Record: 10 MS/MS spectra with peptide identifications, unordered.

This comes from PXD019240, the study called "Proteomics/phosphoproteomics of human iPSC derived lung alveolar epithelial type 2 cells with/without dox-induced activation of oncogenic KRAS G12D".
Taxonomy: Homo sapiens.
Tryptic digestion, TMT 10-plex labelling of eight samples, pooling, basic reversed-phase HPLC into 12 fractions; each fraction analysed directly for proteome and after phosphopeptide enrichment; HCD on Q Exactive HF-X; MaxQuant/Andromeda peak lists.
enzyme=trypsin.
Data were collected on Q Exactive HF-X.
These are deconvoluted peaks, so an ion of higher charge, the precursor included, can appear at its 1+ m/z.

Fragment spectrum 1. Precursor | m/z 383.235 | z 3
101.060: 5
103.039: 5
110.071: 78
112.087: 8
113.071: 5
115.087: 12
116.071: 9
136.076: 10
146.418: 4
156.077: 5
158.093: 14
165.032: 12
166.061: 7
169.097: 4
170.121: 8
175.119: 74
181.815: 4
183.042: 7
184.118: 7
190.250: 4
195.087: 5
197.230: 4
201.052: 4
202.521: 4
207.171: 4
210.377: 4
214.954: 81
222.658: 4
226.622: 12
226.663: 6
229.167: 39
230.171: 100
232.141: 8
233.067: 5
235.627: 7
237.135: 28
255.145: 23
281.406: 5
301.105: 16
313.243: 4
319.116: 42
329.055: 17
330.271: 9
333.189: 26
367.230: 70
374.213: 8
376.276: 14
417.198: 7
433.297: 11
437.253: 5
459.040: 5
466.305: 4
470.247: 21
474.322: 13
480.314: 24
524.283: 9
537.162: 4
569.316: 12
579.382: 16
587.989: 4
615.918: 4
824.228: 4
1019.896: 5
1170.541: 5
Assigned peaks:
| m/z | ion |
|---|---|
| 175.119 | y1 |
| 232.141 | y2 |
| 333.189 | y3 |
| 470.247 | y4 |
| 235.627 | y4²⁺ |
| 569.316 | y5 |
| 367.230 | b1 |
| 184.118 | b1²⁺ |
| 480.314 | b2 |
| 579.382 | b3 |
| 158.093 | y1-NH3 |
| 226.622 | y4-H2O²⁺ |
| 437.253 | internal-VVHT |
| 110.071 | immonium H |
| 112.087 | immonium R-NH3 |
| 230.171 | intact tag |
Proposed sequence: [+229.1629]-HLVVHTGR, probability 0.99
Theoretical neutral mass: 1146.6825 Da
Measured neutral mass: 1146.683 Da
Stretches of unproven order: none

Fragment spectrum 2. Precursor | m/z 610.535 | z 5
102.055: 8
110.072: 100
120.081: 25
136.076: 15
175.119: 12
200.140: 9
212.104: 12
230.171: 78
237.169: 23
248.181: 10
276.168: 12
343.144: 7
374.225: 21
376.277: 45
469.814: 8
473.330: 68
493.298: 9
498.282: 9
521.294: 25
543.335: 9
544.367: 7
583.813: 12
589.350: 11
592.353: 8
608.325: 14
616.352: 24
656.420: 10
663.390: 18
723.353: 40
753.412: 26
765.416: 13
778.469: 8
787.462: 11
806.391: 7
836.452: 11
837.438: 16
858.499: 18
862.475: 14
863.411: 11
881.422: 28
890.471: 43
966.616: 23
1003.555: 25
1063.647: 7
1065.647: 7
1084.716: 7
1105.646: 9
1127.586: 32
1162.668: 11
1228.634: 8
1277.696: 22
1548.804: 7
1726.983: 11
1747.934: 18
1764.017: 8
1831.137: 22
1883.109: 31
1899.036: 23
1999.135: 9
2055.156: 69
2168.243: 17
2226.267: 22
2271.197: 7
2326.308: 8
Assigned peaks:
| m/z | ion |
|---|---|
| 376.277 | y1 |
| 473.330 | y2 |
| 237.169 | y2²⁺ |
| 544.367 | y3 |
| 778.469 | y5 |
| 1883.109 | y11 |
| 2055.156 | y13 |
| 2168.243 | y14 |
| 2326.308 | y16 |
| 374.225 | b2 |
| 521.294 | b3 |
| 608.325 | b4 |
| 723.353 | b5 |
| 881.422 | b7 |
| 2271.197 | b16 |
| 806.391 | b6-H2O |
| 863.411 | b7-H2O |
| 1127.586 | b16-NH3²⁺ |
| 493.298 | a3 |
| 120.081 | immonium F |
| 230.171 | intact tag |
Proposed sequence: [+229.1629]-GSFSDTGLGDGK[+229.1629]MK[+229.1629]SDSFAPK[+229.1629], probability 0.99
Theoretical neutral mass: 3047.6409 Da
Measured neutral mass: 3047.639 Da
Stretches of unproven order: G1-S2, T6-G7, G9-D10, G11-D16, S17-F18

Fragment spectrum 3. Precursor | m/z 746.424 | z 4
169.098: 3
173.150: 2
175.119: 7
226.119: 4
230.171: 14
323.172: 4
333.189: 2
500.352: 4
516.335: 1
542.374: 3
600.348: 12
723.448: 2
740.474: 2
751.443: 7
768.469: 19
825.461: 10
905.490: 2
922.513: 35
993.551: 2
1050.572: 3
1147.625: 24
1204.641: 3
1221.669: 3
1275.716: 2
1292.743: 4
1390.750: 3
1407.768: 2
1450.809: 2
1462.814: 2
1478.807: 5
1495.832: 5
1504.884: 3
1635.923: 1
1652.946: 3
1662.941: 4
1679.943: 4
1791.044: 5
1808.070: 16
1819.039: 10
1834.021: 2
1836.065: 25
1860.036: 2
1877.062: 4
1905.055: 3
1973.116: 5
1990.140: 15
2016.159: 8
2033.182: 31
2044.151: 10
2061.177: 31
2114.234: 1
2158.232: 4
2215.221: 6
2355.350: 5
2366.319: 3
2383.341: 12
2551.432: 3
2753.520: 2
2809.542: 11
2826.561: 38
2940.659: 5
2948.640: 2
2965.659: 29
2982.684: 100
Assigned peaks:
| m/z | ion |
|---|---|
| 175.119 | y1 |
| 333.189 | y3 |
| 600.348 | y6 |
| 825.461 | y8 |
| 922.513 | y9 |
| 993.551 | y10 |
| 1050.572 | y11 |
| 1147.625 | y12 |
| 1504.884 | y13 |
| 1662.941 | y15 |
| 2215.221 | y22 |
| 542.374 | b2 |
| 768.469 | b4 |
| 1221.669 | b10 |
| 1407.768 | b12 |
| 1478.807 | b13 |
| 1836.065 | b14 |
| 1990.140 | b16 |
| 2061.177 | b17 |
| 2158.232 | b18 |
| 2383.341 | b20 |
| 2551.432 | b22 |
| 905.490 | y9-NH3 |
| 751.443 | b4-NH3 |
| 1204.641 | b10-NH3 |
| 1390.750 | b12-NH3 |
| 1819.039 | b14-NH3 |
| 1973.116 | b16-NH3 |
| 2044.151 | b17-NH3 |
| 2366.319 | b20-NH3 |
| 740.474 | a4 |
| 1450.809 | a13 |
| 1808.070 | a14 |
| 2033.182 | a17 |
| 2355.350 | a20 |
| 2982.684 | precursor |
| 169.098 | internal-PA |
| 226.119 | internal-PQ |
| 323.172 | internal-PPQ |
| 516.335 | internal-SAK[+229.1629] |
| 230.171 | intact tag |
Proposed sequence: [+229.1629]-RRPEPAGGGNVSAK[+229.1629]PGAPPQPAVSAR, probability 0.99
Theoretical neutral mass: 2981.6677 Da
Measured neutral mass: 2981.667 Da
Stretches of unproven order: R1-R2, P3-E4, P5-N10, P19-Q20, P21-A22, S24-A25

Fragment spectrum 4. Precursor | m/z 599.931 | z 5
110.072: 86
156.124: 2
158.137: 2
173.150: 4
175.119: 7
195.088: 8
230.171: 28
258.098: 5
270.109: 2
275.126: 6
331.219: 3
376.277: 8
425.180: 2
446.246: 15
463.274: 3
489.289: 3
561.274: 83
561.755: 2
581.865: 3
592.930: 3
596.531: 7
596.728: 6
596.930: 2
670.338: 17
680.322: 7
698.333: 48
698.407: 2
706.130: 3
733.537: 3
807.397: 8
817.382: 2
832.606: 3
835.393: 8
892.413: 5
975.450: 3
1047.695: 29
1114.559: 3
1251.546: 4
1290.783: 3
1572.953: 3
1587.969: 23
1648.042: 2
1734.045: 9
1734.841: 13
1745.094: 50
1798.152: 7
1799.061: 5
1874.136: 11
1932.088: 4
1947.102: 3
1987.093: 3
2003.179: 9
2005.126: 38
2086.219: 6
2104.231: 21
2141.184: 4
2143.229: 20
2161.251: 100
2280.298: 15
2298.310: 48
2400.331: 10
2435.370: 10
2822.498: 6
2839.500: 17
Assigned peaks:
| m/z | ion |
|---|---|
| 376.277 | y1 |
| 733.537 | y2 |
| 832.606 | y3 |
| 1047.695 | y5 |
| 581.865 | y6²⁺ |
| 1290.783 | y7 |
| 1648.042 | y8 |
| 1745.094 | y9 |
| 1874.136 | y10 |
| 2003.179 | y11 |
| 2104.231 | y12 |
| 2161.251 | y13 |
| 2298.310 | y14 |
| 2435.370 | y15 |
| 331.219 | b1 |
| 446.246 | b2 |
| 561.274 | b3 |
| 698.333 | b4 |
| 835.393 | b5 |
| 892.413 | b6 |
| 561.755 | b8²⁺ |
| 1251.546 | b9 |
| 2086.219 | y12-H2O |
| 2143.229 | y13-H2O |
| 2280.298 | y14-H2O |
| 680.322 | b4-H2O |
| 817.382 | b5-H2O |
| 975.450 | b7-H2O |
| 670.338 | a4 |
| 807.397 | a5 |
| 596.531 | precursor-NH3⁵⁺ |
| 195.088 | internal-HG |
| 275.126 | internal-HH |
| 425.180 | internal-HGTE |
| 698.407 | internal-PK[+229.1629]QD |
| 110.072 | immonium H |
| 230.171 | intact tag |
| 596.728 | precursor-NH3⁵⁺+i |
| 596.930 | precursor-NH3⁵⁺+2i |
Proposed sequence: [+229.1629]-TDDHHGTEEPK[+229.1629]QDTNVK[+229.1629]K[+229.1629], probability 0.99
Theoretical neutral mass: 2994.6182 Da
Measured neutral mass: 2994.619 Da
Stretches of unproven order: T14-N15

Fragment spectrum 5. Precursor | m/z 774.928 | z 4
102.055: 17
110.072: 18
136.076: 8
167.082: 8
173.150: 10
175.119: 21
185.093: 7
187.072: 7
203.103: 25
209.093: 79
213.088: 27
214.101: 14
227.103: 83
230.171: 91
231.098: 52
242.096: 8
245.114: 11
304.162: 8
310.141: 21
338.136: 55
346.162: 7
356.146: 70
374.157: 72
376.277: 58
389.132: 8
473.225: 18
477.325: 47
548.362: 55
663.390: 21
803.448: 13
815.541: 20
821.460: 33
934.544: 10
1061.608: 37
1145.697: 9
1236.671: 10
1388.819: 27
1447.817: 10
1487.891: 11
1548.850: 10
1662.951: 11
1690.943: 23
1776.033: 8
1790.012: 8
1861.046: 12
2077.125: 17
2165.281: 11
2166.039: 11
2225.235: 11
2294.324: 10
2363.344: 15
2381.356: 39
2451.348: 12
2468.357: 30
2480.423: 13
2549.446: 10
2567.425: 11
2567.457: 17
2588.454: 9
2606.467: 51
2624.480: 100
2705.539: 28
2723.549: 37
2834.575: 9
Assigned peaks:
| m/z | ion |
|---|---|
| 376.277 | y1 |
| 477.325 | y2 |
| 548.362 | y3 |
| 663.390 | y4 |
| 821.460 | y6 |
| 934.544 | y7 |
| 1236.671 | y10 |
| 2165.281 | y14 |
| 2294.324 | y15 |
| 2381.356 | y16 |
| 2480.423 | y17 |
| 2567.457 | y18 |
| 2624.480 | y19 |
| 2723.549 | y20 |
| 245.114 | b2 |
| 374.157 | b3 |
| 473.225 | b4 |
| 1861.046 | b13 |
| 803.448 | y6-H2O |
| 1690.943 | y12-H2O |
| 2363.344 | y16-H2O |
| 2549.446 | y18-H2O |
| 2606.467 | y19-H2O |
| 2705.539 | y20-H2O |
| 2834.575 | y21-H2O |
| 227.103 | b2-H2O |
| 356.146 | b3-H2O |
| 346.162 | a3 |
| 1548.850 | precursor²⁺ |
| 187.072 | internal-DA |
| 203.103 | internal-TE-CO |
| 213.088 | internal-TE-H2O |
| 231.098 | internal-TE |
| 102.055 | immonium E |
| 230.171 | intact tag |
Proposed sequence: [+42.0106]-TTEVGSVSEVK[+229.1629]K[+229.1629]DSSQLGTDATK[+229.1629], probability 0.99
Theoretical neutral mass: 3095.6806 Da
Measured neutral mass: 3095.683 Da
Stretches of unproven order: T1-T2, V10-D13, S14-Q16, G18-T19

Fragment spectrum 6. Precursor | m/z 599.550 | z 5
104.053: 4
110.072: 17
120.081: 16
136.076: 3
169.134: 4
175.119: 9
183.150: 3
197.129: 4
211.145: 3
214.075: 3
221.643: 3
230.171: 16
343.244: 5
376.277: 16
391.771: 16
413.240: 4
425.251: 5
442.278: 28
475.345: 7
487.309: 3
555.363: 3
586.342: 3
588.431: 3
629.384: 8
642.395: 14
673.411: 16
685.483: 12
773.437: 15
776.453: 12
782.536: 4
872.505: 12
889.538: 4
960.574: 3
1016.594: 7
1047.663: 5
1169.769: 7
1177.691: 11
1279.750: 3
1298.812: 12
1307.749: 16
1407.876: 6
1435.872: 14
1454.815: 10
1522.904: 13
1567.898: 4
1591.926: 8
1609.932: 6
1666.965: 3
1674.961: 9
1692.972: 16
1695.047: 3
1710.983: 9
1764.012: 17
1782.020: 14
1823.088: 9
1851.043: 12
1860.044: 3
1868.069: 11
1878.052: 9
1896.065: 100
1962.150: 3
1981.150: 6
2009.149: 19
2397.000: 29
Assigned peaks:
| m/z | ion |
|---|---|
| 175.119 | y1 |
| 442.278 | y4 |
| 221.643 | y4²⁺ |
| 555.363 | y5 |
| 642.395 | y6 |
| 773.437 | y7 |
| 872.505 | y8 |
| 586.342 | b3 |
| 1169.769 | b6 |
| 1298.812 | b7 |
| 1435.872 | b8 |
| 1522.904 | b9 |
| 1609.932 | b10 |
| 1710.983 | b11 |
| 1782.020 | b12 |
| 1896.065 | b13 |
| 2009.149 | b14 |
| 425.251 | y4-NH3 |
| 1454.815 | y14-NH3 |
| 1591.926 | b10-H2O |
| 1692.972 | b11-H2O |
| 1764.012 | b12-H2O |
| 1878.052 | b13-H2O |
| 1407.876 | a8 |
| 1868.069 | a13 |
| 1981.150 | a14 |
| 169.134 | internal-PV-CO |
| 183.150 | internal-LP-CO |
| 197.129 | internal-PV |
| 211.145 | internal-LP |
| 487.309 | internal-K[+229.1629]E |
| 104.053 | immonium M |
| 110.072 | immonium H |
| 230.171 | intact tag |
Proposed sequence: [+229.1629]-LNELLK[+229.1629]EHSSTANIIVMSLPVAR, probability 0.99
Theoretical neutral mass: 2992.7149 Da
Measured neutral mass: 2992.714 Da
Stretches of unproven order: L1-E3, L4-K6, P20-A22

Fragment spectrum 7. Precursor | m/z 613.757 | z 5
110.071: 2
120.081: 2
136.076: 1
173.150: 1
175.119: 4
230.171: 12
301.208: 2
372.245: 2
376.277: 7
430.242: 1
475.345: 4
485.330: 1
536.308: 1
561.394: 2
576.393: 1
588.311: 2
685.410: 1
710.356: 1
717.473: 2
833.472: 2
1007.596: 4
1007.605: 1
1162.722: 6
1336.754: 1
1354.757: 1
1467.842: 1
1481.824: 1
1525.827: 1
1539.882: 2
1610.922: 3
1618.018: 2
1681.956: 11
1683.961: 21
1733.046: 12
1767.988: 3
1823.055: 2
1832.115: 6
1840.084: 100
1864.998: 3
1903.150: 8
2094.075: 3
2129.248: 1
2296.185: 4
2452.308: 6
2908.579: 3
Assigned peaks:
| m/z | ion |
|---|---|
| 376.277 | y1 |
| 475.345 | y2 |
| 576.393 | y3 |
| 1618.018 | b9 |
| 1733.046 | b10 |
| 1832.115 | b11 |
| 1903.150 | b12 |
| 2129.248 | b14 |
| 230.171 | intact tag |
Proposed sequence: [+229.1629]-K[+229.1629]TASVLSK[+229.1629]DDVAPESGDTTVK[+229.1629], probability 0.90
Theoretical neutral mass: 3063.7475 Da
Measured neutral mass: 3063.749 Da
Stretches of unproven order: K1-D9, P13-E14, S15-T18

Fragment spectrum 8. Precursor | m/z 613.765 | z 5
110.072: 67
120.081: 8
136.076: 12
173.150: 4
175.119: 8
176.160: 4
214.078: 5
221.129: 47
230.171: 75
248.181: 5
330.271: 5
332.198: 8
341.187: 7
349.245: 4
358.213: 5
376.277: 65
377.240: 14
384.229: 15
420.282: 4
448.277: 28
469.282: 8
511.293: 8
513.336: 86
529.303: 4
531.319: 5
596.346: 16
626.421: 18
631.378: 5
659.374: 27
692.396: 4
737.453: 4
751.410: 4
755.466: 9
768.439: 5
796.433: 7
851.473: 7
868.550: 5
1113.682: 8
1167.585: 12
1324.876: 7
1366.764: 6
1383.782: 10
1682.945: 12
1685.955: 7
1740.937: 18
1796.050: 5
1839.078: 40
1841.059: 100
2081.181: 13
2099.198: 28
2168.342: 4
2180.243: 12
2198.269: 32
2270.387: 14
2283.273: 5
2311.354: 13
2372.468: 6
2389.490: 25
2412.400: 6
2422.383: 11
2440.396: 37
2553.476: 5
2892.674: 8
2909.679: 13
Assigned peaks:
| m/z | ion |
|---|---|
| 376.277 | y1 |
| 513.336 | y2 |
| 626.421 | y3 |
| 755.466 | y4 |
| 868.550 | y5 |
| 1324.876 | y7 |
| 2168.342 | y12 |
| 377.240 | b1 |
| 448.277 | b2 |
| 659.374 | b4 |
| 796.433 | b5 |
| 1383.782 | b8 |
| 692.396 | b8²⁺ |
| 1740.937 | b11 |
| 737.453 | y4-H2O |
| 1366.764 | b8-NH3 |
| 2081.181 | b12-NH3 |
| 2180.243 | b13-NH3 |
| 2422.383 | b15-NH3 |
| 349.245 | a1 |
| 420.282 | a2 |
| 631.378 | a4 |
| 768.439 | a5 |
| 110.072 | immonium H |
| 120.081 | immonium F |
| 230.171 | intact tag |
Proposed sequence: [+229.1629]-FAPNHTK[+229.1629]ELEDK[+229.1629]VIELHK[+229.1629], probability 0.99
Theoretical neutral mass: 3063.7892 Da
Measured neutral mass: 3063.789 Da
Stretches of unproven order: P3-N4, K7-E8, L9-D11, K12-V13

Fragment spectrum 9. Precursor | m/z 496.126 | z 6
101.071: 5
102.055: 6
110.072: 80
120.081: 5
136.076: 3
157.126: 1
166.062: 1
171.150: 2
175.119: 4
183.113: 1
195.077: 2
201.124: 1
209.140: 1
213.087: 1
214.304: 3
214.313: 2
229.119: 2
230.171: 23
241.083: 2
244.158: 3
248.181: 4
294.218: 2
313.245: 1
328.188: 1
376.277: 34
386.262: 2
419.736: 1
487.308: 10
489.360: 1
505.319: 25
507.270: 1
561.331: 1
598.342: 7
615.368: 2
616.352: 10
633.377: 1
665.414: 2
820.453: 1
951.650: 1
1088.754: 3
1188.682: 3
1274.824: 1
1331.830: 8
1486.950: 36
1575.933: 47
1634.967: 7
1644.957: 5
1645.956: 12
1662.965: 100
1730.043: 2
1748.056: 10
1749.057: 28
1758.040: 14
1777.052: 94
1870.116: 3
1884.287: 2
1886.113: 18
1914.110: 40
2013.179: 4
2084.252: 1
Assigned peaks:
| m/z | ion |
|---|---|
| 376.277 | y1 |
| 505.319 | y2 |
| 633.377 | y3 |
| 294.218 | b1²⁺ |
| 1274.824 | b5 |
| 1575.933 | b7 |
| 1662.965 | b8 |
| 487.308 | y2-H2O |
| 244.158 | y2-H2O²⁺ |
| 615.368 | y3-H2O |
| 616.352 | y3-NH3 |
| 1644.957 | b8-H2O |
| 1758.040 | b9-H2O |
| 1634.967 | a8 |
| 183.113 | internal-SI-H2O |
| 201.124 | internal-SI |
| 229.119 | internal-VE |
| 328.188 | internal-VVE |
| 101.071 | immonium Q |
| 102.055 | immonium E |
| 110.072 | immonium H |
| 230.171 | intact tag |
Proposed sequence: [+229.1629]-K[+229.1629]IK[+229.1629]GC[+57.0215]WDSIHVVEVQEK[+229.1629], probability 0.90
Theoretical neutral mass: 2970.7136 Da
Measured neutral mass: 2970.712 Da
Stretches of unproven order: I2-C5, W6-D7, I9-V14

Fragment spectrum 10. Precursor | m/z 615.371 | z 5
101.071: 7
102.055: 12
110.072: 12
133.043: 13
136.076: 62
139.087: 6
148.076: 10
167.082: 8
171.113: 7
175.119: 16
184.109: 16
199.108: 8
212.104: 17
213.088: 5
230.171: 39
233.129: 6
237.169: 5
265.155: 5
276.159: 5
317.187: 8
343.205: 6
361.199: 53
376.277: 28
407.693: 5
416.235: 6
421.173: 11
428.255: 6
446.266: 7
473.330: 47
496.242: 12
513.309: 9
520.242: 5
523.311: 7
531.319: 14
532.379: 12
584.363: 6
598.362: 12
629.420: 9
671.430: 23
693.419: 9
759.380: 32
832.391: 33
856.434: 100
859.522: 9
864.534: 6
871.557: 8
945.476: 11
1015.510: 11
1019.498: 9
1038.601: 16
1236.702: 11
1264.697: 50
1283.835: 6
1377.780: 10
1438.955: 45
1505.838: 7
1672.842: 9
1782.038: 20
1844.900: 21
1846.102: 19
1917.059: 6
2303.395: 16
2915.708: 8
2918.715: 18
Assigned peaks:
| m/z | ion |
|---|---|
| 175.119 | y1 |
| 532.379 | y2 |
| 871.557 | y5 |
| 1438.955 | y8 |
| 864.534 | b3 |
| 1038.601 | b5 |
| 1264.697 | b7 |
| 1377.780 | b8 |
| 1505.838 | b9 |
| 1236.702 | a7 |
| 101.071 | immonium Q |
| 102.055 | immonium E |
| 136.076 | immonium Y |
| 230.171 | intact tag |
Proposed sequence: [+229.1629]-NYK[+229.1629]SSPEIQEPIK[+229.1629]PLEK[+229.1629]R, probability 0.99
Theoretical neutral mass: 3071.8154 Da
Measured neutral mass: 3071.819 Da
Stretches of unproven order: N1-K3, P6-E7, P11-K13, P14-E16